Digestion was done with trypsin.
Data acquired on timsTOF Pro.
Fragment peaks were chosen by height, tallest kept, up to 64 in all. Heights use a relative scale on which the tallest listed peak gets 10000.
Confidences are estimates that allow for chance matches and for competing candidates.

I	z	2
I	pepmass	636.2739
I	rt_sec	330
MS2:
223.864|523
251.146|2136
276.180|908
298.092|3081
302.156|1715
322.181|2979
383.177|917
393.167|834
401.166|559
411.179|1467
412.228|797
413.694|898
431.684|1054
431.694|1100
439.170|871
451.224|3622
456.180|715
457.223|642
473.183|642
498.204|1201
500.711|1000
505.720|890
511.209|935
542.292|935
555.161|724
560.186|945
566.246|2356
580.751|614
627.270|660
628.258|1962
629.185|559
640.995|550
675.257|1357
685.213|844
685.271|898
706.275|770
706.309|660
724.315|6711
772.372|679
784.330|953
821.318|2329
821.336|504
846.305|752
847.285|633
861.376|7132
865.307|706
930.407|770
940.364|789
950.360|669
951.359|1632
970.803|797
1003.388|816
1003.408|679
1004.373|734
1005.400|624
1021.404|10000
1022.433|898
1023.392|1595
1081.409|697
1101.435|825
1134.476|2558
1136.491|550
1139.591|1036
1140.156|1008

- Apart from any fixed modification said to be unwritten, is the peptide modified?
  Modified: yes (carbamidomethylation on C3).

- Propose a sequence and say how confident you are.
  HLC[Carbamidomethyl]HSADEFR (confidence 99%)

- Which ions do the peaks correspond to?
  1021.404 y8, 861.376 y7, 724.315 y6, 451.224 y3, 298.092 internal C[Carbamidomethyl]H, 322.181 y2, 1134.476 y9, 566.246 y4, 251.146 b2, 411.179 b3, 498.204 internal LC[Carbamidomethyl]HS, 511.209 y8++, 383.177 a3, 393.167 b3-H2O, 1004.373 y8-NH3, 1003.408 y8-H2O, 950.360 b8, 627.270 prec-H2O++, 706.309 b6, 821.336 b7

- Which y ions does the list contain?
  y2, y3, y4, y6, y7, y8 and y9.